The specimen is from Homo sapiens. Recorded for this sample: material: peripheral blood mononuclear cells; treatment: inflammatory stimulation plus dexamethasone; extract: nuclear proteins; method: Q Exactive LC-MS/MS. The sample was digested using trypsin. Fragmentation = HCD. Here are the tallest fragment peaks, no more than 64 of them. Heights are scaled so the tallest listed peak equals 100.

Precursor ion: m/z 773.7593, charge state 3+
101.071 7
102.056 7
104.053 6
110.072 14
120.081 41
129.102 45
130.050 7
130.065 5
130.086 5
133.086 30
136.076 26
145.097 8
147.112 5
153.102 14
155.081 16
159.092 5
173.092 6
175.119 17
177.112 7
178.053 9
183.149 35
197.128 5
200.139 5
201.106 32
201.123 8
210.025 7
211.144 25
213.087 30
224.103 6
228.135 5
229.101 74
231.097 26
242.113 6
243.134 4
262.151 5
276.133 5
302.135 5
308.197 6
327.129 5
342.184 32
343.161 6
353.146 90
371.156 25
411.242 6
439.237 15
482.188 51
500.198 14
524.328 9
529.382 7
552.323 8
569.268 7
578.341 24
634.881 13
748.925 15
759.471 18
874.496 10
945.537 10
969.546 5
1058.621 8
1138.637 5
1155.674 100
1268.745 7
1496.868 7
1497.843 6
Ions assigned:
175.12 → y1+ +R
529.38 → y4+ +KLI
759.47 → y6+ +TE
874.50 → y7+ +D
945.54 → y8+ +A
1058.62 → y9+ +L
1155.67 → y10+ +P
578.34 → y10++
634.88 → y11++ +L
748.93 → y13++ +PM
371.16 → b4+
500.20 → b5+ +E
1138.64 → y10-NH3+
353.15 → b4-H2O+
482.19 → b5-H2O+
242.11 → a3+
343.16 → a4+
145.10 → int(AT-CO)
155.08 → int(AT-H2O)
173.09 → int(AT)
183.15 → int(IP-CO)
201.11 → int(PM-CO)
211.14 → int(IP)
213.09 → int(TE-H2O)
229.10 → int(PM)
231.10 → int(TE)
243.13 → int(EI)
302.14 → int(ATE)
308.20 → int(PLP)
342.18 → int(LPM)
439.24 → int(PLPM)
552.32 → int(PLPML)
101.07 → Q immonium
102.06 → E immonium
104.05 → M immonium
Sequence: [-17.0265]-QSATEIPLPMLPLADTEKLIR 0.99
Modifications: cyclisation to pyroglutamate on the N-terminus
Molecular formula: C104H175N25O32S
Theoretical neutral mass: 2318.2556 Da
Precursor error: +0.2 ppm
Cleavages seen: 11 of 20
Protein's organism: Homo sapiens
Precursor neutral mass: 2318.256 Da